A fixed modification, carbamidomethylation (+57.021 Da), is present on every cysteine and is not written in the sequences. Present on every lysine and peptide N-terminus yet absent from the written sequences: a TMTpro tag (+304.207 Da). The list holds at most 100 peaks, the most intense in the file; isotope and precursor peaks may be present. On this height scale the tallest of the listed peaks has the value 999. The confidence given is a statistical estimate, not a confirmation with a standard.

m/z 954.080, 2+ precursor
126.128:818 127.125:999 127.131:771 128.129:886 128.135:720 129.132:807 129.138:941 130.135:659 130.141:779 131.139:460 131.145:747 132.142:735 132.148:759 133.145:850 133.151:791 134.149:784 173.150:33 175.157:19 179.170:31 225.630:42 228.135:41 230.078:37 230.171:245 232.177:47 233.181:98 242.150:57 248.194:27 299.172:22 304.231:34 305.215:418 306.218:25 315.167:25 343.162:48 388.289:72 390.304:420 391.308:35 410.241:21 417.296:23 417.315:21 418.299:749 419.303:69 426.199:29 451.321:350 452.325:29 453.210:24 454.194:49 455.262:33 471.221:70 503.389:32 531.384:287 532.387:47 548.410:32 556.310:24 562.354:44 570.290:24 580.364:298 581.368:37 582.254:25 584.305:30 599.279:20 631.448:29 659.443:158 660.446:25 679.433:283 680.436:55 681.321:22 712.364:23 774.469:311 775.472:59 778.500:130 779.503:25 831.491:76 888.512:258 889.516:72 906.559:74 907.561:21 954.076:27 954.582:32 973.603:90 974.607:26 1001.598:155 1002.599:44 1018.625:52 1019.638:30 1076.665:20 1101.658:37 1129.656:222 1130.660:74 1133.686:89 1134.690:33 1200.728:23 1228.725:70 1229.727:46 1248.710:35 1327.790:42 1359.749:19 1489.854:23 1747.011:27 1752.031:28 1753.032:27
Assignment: ILQDGGLQVVEK [confident]
Elemental formula: C73[13C]14H149N17[15N]4O25
Calculated monoisotopic mass: 1906.1385 Da
Share of listed intensity explained: 93%
Bonds covered: 11 of 11
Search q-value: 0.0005
Protein's organism: Rattus norvegicus
Measured neutral mass: 1906.145 Da
Ion assignments: 451.321 is y1, 580.364 is y2, 679.433 is y3, 778.500 is y4, 906.559 is y5, 1076.665 is y7, 1133.686 is y8, 1248.710 is y9, 1489.854 is y11, 418.299 is b1, 531.384 is b2, 659.443 is b3, 774.469 is b4, 831.491 is b5, 888.512 is b6, 1001.598 is b7, 1129.656 is b8, 1228.725 is b9, 1327.790 is b10, 562.354 is y2-H2O, 1359.749 is y10-NH3, 390.304 is a1, 503.389 is a2, 631.448 is a3, 973.603 is a7, 1101.658 is a8, 1200.728 is a9, 954.076 is precursor^2, 228.135 is internal QV, 230.078 is internal DGG, 242.150 is internal LQ, 299.172 is internal GLQ, 343.162 is internal DGGL, 305.215 is intact tag, 126.128 is reporter, 127.125 is reporter, 127.131 is reporter, 128.129 is reporter, 128.135 is reporter, 129.132 is reporter, 129.138 is reporter, 130.135 is reporter, 130.141 is reporter, 131.139 is reporter, 131.145 is reporter, 132.142 is reporter, 132.148 is reporter, 133.145 is reporter, 133.151 is reporter, 134.149 is reporter, 306.218 is intact tag+i, 391.308 is a1+i, 419.303 is b1+i, 452.325 is y1+i, 532.387 is b2+i, 581.368 is y2+i, 660.446 is b3+i, 680.436 is y3+i, 775.472 is b4+i, 779.503 is y4+i, 889.516 is b6+i, 907.561 is y5+i, 954.582 is precursor^2+i, 974.607 is a7+i, 1002.599 is b7+i, 1130.660 is b8+i, 1134.690 is y8+i, 1229.727 is b9+i

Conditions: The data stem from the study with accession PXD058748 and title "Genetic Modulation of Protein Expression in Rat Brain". The specimen is from Rattus norvegicus. Recorded for this sample: material: whole brain. Proteins were subjected to digestion with trypsin. Run on Orbitrap Fusion, fragmented with HCD.